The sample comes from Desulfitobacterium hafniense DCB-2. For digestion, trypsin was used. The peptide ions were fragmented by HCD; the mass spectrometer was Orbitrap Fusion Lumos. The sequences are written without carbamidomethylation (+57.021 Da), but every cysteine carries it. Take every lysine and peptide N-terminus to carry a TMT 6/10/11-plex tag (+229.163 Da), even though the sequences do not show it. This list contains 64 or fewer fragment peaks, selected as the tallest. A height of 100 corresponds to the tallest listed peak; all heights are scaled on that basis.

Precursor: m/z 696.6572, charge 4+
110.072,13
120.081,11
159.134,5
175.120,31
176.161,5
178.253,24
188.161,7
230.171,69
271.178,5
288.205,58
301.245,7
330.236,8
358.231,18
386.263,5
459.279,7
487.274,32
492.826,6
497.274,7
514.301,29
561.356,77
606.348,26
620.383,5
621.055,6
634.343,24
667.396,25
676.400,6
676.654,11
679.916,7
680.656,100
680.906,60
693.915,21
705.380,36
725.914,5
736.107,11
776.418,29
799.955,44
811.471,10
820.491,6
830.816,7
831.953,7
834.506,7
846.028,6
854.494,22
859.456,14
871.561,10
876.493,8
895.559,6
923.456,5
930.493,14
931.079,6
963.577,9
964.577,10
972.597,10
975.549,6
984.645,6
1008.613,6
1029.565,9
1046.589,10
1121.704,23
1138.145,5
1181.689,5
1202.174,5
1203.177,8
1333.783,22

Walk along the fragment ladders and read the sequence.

The precursor's neutral mass is 2782.600 Da, given m/z 696.6572 and charge 4+.

y fragments, read from the C-terminus, starting with one water and one proton (19.018):
y1 175.120: +156.102 = R
y2 288.205: +113.085 = L/I
y4 514.301: +226.096 = a mass that would fit E + P
y5 871.561: +357.260 = K(+229.16)
y6 984.645: +113.084 = L/I
y7 1121.704: +137.059 = H
y9 1333.783: +212.079 = a mass that would fit D + P
Final y -> MH+: 1449.82 = a stretch of undetermined residues

The b ladder begins at 1.007 (a proton) and is read from the N-terminus:
b1 358.231: +357.224 = Q with the terminal +229.16
b2 487.274: +129.043 = E
b3 634.343: +147.069 = F
b4 705.380: +71.037 = A
b5 776.418: +71.038 = A
b6 923.456: +147.038 = M(+15.99)

Given the precursor mass, the b ion at 923.456 and the y ion at 1333.783 break bonds that are 527.38 apart: a stretch of undetermined residues

From these steps alone: QEFAAM[Oxidation]<gap 527.38><gap 212.079>HLK<gap 226.096>LR. Read L as L or I.

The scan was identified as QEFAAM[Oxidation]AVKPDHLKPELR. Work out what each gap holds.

527.38: AVK[TMT6plex], 527.363 by calculation
212.079: PD, 212.080 by calculation
226.096: PE, 226.095 by calculation
Total: 2782.577 Da calculated, 2782.600 Da from the precursor.

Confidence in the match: near certain, 99%
Fragment ions:
110.072  immonium H
120.081  immonium F
175.120  y1+
230.171  intact tag
271.178  y2-NH3+
288.205  y2+
330.236  a1+
358.231  b1+
459.279  a2+
487.274  b2+
492.826  y6++
497.274  y4-NH3+
514.301  y4+
561.356  y7++
606.348  a3+
621.055  y12+++
634.343  b3+
667.396  y9++
680.656  precursor-CH4SO++++
680.906  precursor-CH4SO++++ M+1
705.380  b4+
725.914  b9++
776.418  b5+
820.491  int(PDHLK)
831.953  b11++
846.028  y10++
859.456  b6-CH4SO+
871.561  y5+
895.559  y11++
923.456  b6+
930.493  b7-CH4SO+
931.079  y12++
984.645  y6+
1029.565  b8-CH4SO+
1121.704  y7+
1333.783  y9+